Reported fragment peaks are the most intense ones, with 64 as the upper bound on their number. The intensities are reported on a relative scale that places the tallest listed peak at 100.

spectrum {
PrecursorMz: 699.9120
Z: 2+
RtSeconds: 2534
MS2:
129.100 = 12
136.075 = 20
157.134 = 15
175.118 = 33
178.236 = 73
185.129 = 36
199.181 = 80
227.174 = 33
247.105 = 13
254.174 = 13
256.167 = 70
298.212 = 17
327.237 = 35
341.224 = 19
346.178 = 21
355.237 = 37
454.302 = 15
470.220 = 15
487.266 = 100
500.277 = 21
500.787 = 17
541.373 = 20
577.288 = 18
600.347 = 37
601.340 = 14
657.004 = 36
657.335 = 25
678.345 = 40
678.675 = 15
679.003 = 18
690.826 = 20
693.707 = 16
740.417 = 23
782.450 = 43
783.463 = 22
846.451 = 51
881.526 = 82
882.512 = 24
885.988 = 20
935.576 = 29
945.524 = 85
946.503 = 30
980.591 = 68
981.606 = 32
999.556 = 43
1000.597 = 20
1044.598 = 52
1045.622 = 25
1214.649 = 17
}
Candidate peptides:
1. LAAVVVM[Oxidation]VLPNTR (99%)
Mods: oxidation on M7; Error: +2.1 ppm; Bond coverage: 8 of 12; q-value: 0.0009; From protein: Uncharacterized protein (I4F81_000287, A0ACC3BIB7); Location: 75-87; Measured neutral mass: 1397.809 Da
Assigned peaks:
157.134 → a2
175.118 → y1
185.129 → b2
256.167 → b3
298.212 → int VVV
346.178 → int VVM[Oxidation]
355.237 → b4
454.302 → b5
487.266 → y4
600.347 → y5
782.450 → y7-CH4SO
846.451 → y7
881.526 → y8-CH4SO
945.524 → y8
980.591 → y9-CH4SO
1044.598 → y9

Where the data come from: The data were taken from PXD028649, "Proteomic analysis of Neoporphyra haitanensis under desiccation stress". Species: Pyropia haitanensis. Protease: trypsin. Run on Orbitrap Fusion Lumos, fragmented with HCD.